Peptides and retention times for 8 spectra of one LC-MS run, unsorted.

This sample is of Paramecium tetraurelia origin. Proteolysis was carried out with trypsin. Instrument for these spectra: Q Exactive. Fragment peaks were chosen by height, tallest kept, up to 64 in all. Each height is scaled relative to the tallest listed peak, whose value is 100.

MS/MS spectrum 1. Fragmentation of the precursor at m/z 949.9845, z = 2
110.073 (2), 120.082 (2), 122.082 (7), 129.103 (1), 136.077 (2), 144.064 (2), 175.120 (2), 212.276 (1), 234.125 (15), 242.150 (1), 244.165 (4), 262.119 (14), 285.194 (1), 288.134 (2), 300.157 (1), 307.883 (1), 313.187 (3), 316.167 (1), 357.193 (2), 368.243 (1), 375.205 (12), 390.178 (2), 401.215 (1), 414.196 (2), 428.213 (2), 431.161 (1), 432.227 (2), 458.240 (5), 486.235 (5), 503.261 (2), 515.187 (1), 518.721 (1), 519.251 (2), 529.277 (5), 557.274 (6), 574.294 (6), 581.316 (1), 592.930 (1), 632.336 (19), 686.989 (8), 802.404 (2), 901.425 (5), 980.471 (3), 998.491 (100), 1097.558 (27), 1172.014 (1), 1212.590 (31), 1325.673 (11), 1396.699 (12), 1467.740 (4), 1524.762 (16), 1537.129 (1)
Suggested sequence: NFIGAAIDVPGPDLGTGER
Match probability: 0.99
Ion assignments:
175.120: y1
519.251: y5
632.336: y6
901.425: y9
998.491: y10
1097.558: y11
1212.590: y12
1325.673: y13
1396.699: y14
1467.740: y15
1524.762: y16
262.119: b2
375.205: b3
432.227: b4
503.261: b5
574.294: b6
802.404: b8
980.471: y10-H2O
357.193: b3-H2O
486.235: b5-NH3
557.274: b6-NH3
234.125: a2
242.150: int IGA
300.157: int AID
313.187: int IGAA
120.082: immonium F
RT (min): 102.0

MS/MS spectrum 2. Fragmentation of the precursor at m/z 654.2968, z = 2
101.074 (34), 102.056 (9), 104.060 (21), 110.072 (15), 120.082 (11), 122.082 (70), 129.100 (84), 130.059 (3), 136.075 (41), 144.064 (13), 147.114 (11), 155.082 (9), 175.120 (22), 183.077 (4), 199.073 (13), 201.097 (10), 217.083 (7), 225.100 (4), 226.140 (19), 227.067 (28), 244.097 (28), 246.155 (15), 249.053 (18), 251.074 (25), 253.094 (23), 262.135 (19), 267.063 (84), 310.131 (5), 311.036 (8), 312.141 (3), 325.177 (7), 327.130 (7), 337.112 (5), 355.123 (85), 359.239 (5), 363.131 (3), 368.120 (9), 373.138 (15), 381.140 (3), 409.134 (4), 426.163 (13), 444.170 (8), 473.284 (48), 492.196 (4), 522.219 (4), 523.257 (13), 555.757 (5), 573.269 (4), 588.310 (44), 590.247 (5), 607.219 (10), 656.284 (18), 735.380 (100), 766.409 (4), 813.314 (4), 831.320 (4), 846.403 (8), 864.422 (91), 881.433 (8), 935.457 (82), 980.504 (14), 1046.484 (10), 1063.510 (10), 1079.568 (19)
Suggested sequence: EDQAEFDNLAR
Match probability: 0.99
Ion assignments:
175.120: y1
246.155: y2
359.239: y3
473.284: y4
588.310: y5
735.380: y6
864.422: y7
935.457: y8
1063.510: y9
373.138: b3
444.170: b4
846.403: y7-H2O
1046.484: y9-NH3
523.257: y9-H2O++
227.067: b2-H2O
355.123: b3-H2O
426.163: b4-H2O
102.056: a1
217.083: a2
120.082: immonium F
RT (min): 57.0

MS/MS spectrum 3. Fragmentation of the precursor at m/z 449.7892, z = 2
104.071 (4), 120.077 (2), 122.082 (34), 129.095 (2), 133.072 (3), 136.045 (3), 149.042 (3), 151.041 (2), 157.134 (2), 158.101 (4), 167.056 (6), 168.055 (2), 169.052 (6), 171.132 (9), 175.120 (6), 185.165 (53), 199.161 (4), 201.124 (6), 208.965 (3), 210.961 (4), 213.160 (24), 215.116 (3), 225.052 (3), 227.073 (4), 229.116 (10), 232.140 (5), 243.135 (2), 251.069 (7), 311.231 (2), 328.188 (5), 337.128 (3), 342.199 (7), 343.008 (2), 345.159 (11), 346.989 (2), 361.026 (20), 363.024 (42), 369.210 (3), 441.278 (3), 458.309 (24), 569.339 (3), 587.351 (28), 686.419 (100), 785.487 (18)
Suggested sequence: IVVELLGR
Match probability: 0.99
Ion assignments:
175.120: y1
232.140: y2
458.309: y4
587.351: y5
686.419: y6
785.487: y7
213.160: b2
215.116: y2-NH3
569.339: y5-H2O
185.165: a2
243.135: int EL
328.188: int VVE
RT (min): 82.9

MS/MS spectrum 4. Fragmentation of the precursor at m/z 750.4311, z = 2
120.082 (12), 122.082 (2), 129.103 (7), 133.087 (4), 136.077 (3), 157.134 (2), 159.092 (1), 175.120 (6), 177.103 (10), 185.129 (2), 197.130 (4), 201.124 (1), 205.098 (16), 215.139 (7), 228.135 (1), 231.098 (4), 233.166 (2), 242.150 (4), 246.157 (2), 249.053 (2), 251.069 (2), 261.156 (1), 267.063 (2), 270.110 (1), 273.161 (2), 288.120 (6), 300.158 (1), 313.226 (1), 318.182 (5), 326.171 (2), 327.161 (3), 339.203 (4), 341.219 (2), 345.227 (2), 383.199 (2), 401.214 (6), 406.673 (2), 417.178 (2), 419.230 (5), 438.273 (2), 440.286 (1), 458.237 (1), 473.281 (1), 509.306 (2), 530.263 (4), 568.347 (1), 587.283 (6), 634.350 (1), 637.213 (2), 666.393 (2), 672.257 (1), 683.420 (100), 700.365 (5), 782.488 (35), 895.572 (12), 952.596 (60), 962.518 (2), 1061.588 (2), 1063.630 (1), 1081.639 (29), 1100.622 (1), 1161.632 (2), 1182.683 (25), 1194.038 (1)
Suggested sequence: GFLTEGLVPIQVAR
Match probability: 0.99
Ion assignments:
175.120: y1
246.157: y2
345.227: y3
473.281: y4
683.420: y6
782.488: y7
895.572: y8
952.596: y9
1081.639: y10
1182.683: y11
205.098: b2
318.182: b3
419.230: b4
666.393: y6-NH3
1063.630: y10-H2O
401.214: b4-H2O
530.263: b5-H2O
587.283: b6-H2O
700.365: b7-H2O
177.103: a2
197.130: int VP
215.139: int LT
228.135: int QV
231.098: int TE
242.150: int IQ
270.110: int TEG-H2O
288.120: int TEG
300.158: int EGL
339.203: int PIQ
341.219: int IQV
438.273: int VPIQ
509.306: int PIQVA
120.082: immonium F
RT (min): 111.3

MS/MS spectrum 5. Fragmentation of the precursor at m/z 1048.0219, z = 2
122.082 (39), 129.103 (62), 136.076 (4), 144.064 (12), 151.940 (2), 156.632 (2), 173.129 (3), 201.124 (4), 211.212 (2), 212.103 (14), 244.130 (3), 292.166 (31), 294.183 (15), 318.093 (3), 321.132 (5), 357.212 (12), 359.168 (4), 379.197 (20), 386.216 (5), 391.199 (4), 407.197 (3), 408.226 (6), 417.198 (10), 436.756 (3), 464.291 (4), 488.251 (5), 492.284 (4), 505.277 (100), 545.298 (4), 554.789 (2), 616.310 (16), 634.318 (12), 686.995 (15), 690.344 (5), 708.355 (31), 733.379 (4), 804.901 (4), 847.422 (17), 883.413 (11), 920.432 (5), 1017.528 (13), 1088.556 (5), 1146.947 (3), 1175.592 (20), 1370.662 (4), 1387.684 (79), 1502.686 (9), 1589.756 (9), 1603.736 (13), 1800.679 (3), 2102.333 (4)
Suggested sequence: YKSITDPDSAGLNVEPNFK
Match probability: 0.99
Ion assignments:
294.183: y2
408.226: y3
505.277: y4
634.318: y5
733.379: y6
847.422: y7
1017.528: y9
1088.556: y10
1175.592: y11
1387.684: y13
1502.686: y14
1603.736: y15
292.166: b2
379.197: b3
492.284: b4
708.355: b6
920.432: b8
129.103: y1-H2O
391.199: y3-NH3
488.251: y4-NH3
616.310: y5-H2O
1370.662: y13-NH3
690.344: b6-H2O
173.129: int SI-CO
201.124: int SI
212.103: int PN
359.168: int PNF
417.198: int SITD
136.076: immonium Y
RT (min): 76.5

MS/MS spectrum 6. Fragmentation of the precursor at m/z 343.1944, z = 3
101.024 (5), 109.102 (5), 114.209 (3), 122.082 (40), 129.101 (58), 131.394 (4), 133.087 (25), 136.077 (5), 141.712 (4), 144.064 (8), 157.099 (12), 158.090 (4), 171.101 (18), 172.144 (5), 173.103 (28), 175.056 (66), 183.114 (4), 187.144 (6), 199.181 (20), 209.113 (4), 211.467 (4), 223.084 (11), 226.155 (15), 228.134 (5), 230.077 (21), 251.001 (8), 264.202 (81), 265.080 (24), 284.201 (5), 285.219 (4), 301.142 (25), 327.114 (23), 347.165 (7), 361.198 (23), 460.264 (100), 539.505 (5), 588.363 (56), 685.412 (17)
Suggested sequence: LNDPKVWR
Match probability: 0.99
Ion assignments:
361.198: y2
460.264: y3
588.363: y4
685.412: y5
228.134: b2
158.090: y1-NH3
RT (min): 43.9

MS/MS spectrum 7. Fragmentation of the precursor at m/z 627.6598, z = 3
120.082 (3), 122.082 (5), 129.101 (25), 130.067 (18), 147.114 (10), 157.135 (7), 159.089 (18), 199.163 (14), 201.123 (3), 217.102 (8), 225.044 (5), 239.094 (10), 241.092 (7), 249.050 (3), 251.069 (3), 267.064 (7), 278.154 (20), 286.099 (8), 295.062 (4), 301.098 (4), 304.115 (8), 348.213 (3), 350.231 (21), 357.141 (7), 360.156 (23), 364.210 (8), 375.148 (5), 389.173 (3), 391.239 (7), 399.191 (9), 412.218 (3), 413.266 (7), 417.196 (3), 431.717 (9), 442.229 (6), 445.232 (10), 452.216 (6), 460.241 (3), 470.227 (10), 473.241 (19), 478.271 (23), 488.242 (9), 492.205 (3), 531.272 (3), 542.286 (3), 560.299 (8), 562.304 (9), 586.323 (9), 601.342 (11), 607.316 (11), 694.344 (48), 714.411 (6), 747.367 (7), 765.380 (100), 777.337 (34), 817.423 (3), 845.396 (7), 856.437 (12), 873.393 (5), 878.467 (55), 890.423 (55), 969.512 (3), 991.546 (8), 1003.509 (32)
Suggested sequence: WCKPFDILIASESLMK
Match probability: 0.99
Ion assignments:
147.114: y1
278.154: y2
391.239: y3
478.271: y4
607.316: y5
694.344: y6
765.380: y7
878.467: y8
991.546: y9
777.337: b6
389.173: b6++
890.423: b7
1003.509: b8
129.101: y1-H2O
747.367: y7-H2O
873.393: b7-NH3
159.089: a1
201.123: int SL
304.115: int SES
360.156: int PFD
417.196: int SESL
473.241: int PFDI
586.323: int PFDIL
120.082: immonium F
RT (min): 137.1

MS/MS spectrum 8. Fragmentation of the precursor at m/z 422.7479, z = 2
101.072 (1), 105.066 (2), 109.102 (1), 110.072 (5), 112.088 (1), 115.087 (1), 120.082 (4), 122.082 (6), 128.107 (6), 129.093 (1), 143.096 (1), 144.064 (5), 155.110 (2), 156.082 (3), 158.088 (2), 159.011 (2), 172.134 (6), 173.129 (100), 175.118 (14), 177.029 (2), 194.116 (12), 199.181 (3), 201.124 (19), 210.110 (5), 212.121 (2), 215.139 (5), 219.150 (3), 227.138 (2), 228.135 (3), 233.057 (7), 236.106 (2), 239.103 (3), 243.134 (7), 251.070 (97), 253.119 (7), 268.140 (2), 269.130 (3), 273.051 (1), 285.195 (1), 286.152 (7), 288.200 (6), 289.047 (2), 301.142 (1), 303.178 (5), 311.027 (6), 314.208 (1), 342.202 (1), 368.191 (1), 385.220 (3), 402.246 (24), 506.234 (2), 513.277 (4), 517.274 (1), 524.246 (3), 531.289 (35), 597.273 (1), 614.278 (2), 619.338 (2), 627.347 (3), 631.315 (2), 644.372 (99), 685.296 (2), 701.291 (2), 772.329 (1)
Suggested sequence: SILEVQR
Match probability: 0.99
Ion assignments:
175.118: y1
303.178: y2
402.246: y3
531.289: y4
644.372: y5
201.124: b2
314.208: b3
286.152: y2-NH3
385.220: y3-NH3
513.277: y4-H2O
627.347: y5-NH3
173.129: a2
215.139: int LE-CO
228.135: int VQ
243.134: int LE
342.202: int LEV
101.072: immonium Q
112.088: immonium R-NH3
RT (min): 49.2